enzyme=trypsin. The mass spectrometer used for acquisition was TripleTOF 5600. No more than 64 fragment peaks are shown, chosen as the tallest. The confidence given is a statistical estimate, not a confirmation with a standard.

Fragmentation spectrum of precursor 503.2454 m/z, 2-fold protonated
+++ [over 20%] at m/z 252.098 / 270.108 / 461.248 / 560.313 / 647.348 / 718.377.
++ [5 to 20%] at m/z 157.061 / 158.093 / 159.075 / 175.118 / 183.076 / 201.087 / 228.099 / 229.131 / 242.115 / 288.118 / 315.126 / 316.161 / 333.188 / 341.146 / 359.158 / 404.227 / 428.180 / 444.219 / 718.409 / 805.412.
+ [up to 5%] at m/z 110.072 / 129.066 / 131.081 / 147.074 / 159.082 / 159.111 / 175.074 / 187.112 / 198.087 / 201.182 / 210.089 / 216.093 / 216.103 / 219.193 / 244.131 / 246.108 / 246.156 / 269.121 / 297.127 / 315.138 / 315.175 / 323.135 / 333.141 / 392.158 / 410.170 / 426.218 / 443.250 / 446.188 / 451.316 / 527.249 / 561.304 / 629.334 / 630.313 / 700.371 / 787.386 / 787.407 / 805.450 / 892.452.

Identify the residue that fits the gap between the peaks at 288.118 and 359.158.
The residue mass of alanine (A) is 71.037, which matches the gap of 71.040.

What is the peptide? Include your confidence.
(+42.01)-ASSASVGASAR
Reliability: very strong

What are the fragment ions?
129.066 internal GA | 131.081 internal SA-CO | 158.093 y1-NH3 | 159.075 internal SA | 175.118 y1 | 183.076 b2-H2O | 201.087 b2 | 228.099 internal SSA-H2O | 229.131 y2-NH3 | 244.131 internal SVG | 246.108 internal SSA | 246.156 y2 | 270.108 b3-H2O | 288.118 b3 | 315.175 y3-H2O | 316.161 y3-NH3 | 333.141 internal SSAS | 333.188 y3 | 341.146 b4-H2O | 359.158 b4 | 404.227 y4 | 428.180 b5-H2O | 444.219 y5-NH3 | 446.188 b5 | 461.248 y5 | 527.249 b6-H2O | 560.313 y6 | 629.334 y7-H2O | 630.313 y7-NH3 | 647.348 y7 | 700.371 y8-H2O | 718.377 y8 | 787.407 y9-H2O | 805.412 y9 | 892.452 y10

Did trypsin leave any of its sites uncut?
None were missed.